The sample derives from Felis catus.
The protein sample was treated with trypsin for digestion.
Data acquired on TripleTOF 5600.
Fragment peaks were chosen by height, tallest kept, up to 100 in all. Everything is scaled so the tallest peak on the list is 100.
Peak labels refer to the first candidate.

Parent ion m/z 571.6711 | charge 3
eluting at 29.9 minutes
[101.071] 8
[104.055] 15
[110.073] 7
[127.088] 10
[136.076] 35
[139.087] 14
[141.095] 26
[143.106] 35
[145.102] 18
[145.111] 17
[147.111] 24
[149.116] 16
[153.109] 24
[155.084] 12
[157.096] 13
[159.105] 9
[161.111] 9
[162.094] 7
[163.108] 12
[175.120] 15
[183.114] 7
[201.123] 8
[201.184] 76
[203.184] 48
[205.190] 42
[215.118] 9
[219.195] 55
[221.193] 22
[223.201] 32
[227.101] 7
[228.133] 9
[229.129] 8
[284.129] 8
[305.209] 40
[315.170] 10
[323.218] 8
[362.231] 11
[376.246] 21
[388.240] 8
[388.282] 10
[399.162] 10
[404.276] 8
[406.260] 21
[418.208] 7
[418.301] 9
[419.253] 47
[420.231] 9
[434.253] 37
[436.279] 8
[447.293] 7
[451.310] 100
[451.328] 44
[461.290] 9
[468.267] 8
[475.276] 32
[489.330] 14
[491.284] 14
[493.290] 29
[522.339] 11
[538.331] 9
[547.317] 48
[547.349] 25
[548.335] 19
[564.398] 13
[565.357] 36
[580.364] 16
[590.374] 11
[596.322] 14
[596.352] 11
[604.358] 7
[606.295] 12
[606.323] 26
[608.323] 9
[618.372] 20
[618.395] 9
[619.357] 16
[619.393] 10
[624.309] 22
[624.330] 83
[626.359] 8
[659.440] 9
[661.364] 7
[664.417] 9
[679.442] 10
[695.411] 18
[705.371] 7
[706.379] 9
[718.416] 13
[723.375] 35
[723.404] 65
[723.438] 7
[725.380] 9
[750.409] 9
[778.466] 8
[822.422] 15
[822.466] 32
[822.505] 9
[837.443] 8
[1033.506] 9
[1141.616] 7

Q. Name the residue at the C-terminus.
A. It is lysine (K).

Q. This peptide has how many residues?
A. 10 residues.

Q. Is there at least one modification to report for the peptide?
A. Yes, the peptide bears an iTRAQ 8-plex tag on the N-terminus and an iTRAQ 8-plex tag on K10.

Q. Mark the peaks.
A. 104.055 imm M; 305.209 intact tag; 406.260 b1; 451.310 y1; 475.276 b2-18; 493.290 b2; 547.349 y2-18; 548.335 y2-17; 565.357 y2; 606.323 b3-18; 624.330 b3; 664.417 y3; 723.404 b4; 778.466 y4; 822.466 b5

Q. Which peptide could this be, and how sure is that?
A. [iTRAQ8plex]-TSMVVLNVNK[iTRAQ8plex] (near certain)